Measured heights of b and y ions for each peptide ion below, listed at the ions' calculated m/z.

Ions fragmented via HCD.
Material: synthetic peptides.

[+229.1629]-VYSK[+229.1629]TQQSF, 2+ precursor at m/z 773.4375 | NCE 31
166.086/40 = y(1) | 253.118/30 = y(2) | 329.239/480 = b(1) | 381.177/30 = y(3) | 468.800/140 = b(4) 2+ |
492.302/190 = b(2) | 519.323/180 = b(5) 2+ | 579.334/100 = b(3) | 583.353/519 = b(6) 2+ | 610.283/10 = y(5) |
647.382/999 = b(7) 2+ | 690.898/639 = b(8) 2+ | 936.592/60 = b(4) | 967.541/100 = y(6) | 1037.640/60 = b(5) |
1054.573/220 = y(7) | 1165.698/70 = b(6) | 1217.636/559 = y(8) | 1293.757/10 = b(7)

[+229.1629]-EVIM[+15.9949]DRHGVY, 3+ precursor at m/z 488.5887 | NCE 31
182.081/500 = y(1) | 281.150/50 = y(2) | 316.169/20 = y(5) 2+ | 359.213/190 = b(1) | 458.281/549 = b(2) |
475.230/30 = y(4) | 495.268/200 = b(6) 2+ | 563.797/140 = b(7) 2+ | 571.365/170 = b(3) | 592.308/999 = b(8) 2+ |
631.331/40 = y(5) | 641.842/250 = b(9) 2+ | 746.358/90 = y(6) | 833.428/80 = b(5) | 893.393/70 = y(7)

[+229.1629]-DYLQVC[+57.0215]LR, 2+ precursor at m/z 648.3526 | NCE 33
175.119/969 = y(1) | 288.203/160 = y(2) | 345.197/999 = b(1) | 448.234/140 = y(3) | 508.260/450 = b(2) |
547.302/190 = y(4) | 621.345/589 = b(3) | 675.361/230 = y(5) | 749.403/949 = b(4) | 788.445/240 = y(6) |
848.472/629 = b(5) | 951.508/689 = y(7) | 1008.502/340 = b(6) | 1121.586/150 = b(7)

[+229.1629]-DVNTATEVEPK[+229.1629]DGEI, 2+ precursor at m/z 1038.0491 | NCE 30
345.197/220 = b(1) | 444.266/200 = b(2) | 558.308/180 = b(3) | 659.356/170 = b(4) | 730.393/190 = b(5) |
821.956/140 = b(11) 2+ | 831.441/160 = b(6) | 879.470/999 = b(12) 2+ | 887.504/759 = y(6) | 907.980/60 = b(13) 2+ |
960.484/200 = b(7) | 972.502/380 = b(14) 2+ | 1016.546/280 = y(7) | 1059.552/200 = b(8) | 1115.615/100 = y(8) |
1188.595/320 = b(9) | 1244.657/60 = y(9) | 1345.705/80 = y(10)

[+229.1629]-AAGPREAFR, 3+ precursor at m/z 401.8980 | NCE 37
175.119/999 = y(1) | 301.207/330 = b(1) | 322.187/110 = y(2) | 341.714/130 = b(5) 2+ | 372.244/370 = b(2) |
388.214/30 = y(6) 2+ | 393.224/290 = y(3) | 406.235/160 = b(6) 2+ | 416.725/50 = y(7) 2+ | 429.266/859 = b(3) |
441.753/170 = b(7) 2+ | 452.243/130 = y(8) 2+ | 515.288/80 = b(8) 2+ | 522.267/400 = y(4)